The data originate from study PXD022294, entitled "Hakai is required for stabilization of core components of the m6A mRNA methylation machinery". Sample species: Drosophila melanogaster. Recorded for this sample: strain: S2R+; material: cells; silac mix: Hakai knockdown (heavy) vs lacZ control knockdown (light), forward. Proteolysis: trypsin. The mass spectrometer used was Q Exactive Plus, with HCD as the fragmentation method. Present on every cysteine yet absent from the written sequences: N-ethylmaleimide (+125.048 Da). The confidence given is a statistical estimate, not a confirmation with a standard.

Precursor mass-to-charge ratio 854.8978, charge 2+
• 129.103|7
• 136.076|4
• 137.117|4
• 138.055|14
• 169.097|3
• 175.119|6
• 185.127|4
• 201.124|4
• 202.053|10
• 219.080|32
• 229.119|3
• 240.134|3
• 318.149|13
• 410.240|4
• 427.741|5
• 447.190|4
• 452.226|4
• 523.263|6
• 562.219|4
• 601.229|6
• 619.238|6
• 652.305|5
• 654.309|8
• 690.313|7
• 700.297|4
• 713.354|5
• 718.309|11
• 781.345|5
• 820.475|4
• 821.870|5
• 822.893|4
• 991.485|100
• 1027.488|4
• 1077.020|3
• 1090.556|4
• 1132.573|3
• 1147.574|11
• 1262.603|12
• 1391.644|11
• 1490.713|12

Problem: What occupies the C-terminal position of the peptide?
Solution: Arginine, symbol R.

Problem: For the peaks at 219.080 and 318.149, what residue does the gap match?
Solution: Observed 99.069, residue mass 99.068, matched to valine (V).

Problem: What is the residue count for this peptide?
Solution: 15 residues in total.

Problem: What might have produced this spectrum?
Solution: AM[Oxidation]VQ[Deamidated]DGVPIEEAYNR, secure

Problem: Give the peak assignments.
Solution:
mz,ion
175.119,y1+
452.226,y3+
523.263,y4+
652.305,y5+
781.345,y6+
991.485,y8+
1090.556,y9+
1147.574,y10+
1262.603,y11+
1391.644,y12+
1490.713,y13+
219.080,b2+
318.149,b3+
447.190,b4+
562.219,b5+
619.238,b6+
718.309,b7+
601.229,b6-H2O+
654.309,b7-CH4SO+
700.297,b7-H2O+
690.313,a7+
822.893,parent-CH4SO++
201.124,internal-VQ[Deamidated]-CO
229.119,internal-VQ[Deamidated]
136.076,imm. Y